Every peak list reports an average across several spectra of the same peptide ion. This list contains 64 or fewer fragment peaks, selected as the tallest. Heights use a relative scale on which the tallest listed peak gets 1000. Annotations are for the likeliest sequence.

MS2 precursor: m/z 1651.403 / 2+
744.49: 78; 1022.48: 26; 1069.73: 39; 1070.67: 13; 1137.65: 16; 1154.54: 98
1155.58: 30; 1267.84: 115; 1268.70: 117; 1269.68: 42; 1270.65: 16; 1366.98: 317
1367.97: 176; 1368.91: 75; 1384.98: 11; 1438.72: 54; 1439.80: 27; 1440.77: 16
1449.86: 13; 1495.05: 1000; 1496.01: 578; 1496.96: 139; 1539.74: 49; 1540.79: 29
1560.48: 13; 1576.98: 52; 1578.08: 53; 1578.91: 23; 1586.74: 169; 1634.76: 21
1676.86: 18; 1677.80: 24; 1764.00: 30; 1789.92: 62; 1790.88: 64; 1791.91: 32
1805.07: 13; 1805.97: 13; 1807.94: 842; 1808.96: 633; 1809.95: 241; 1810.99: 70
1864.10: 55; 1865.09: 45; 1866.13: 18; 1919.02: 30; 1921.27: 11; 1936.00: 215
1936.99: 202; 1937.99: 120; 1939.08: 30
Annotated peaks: b(5) at 744.49; b(8) at 1069.73; b(8) iso1 at 1070.67; b(10) at 1267.84; y(11) at 1268.70; y(11) iso1 at 1269.68; b(11) at 1366.98; b(11) iso1 at 1367.97; y(13) at 1438.72; y(13) iso1 at 1439.80; b(12) at 1495.05; b(12) iso1 at 1496.01; y(14) at 1539.74; y(14) iso1 at 1540.79; y(17)-H2O at 1789.92; y(17) at 1807.94; y(17) iso1 at 1808.96; b(16) at 1864.10; b(16) iso1 at 1865.09; y(18)-NH3 at 1919.02; y(18) at 1936.00; y(18) iso1 at 1936.99
Top candidate: [iTRAQ8plex]-VGLVAPIDVVVQPGNTGLDPSQTSFFQVL
Assignment confidence: fairly confident, 90%
Could also be: none found
Modified residues: an iTRAQ 8-plex tag on the N-terminus | Molecular formula: C144[13C]7H241N36[15N]O45 | Order not shown by the fragments: V1-A5, P6-D8, P13-N15, G17-L18, D19-L29

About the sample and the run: Biological source: Arabidopsis thaliana. Fragmentation technique: CID. MS2 resolution: low (0.5 m/z tolerance).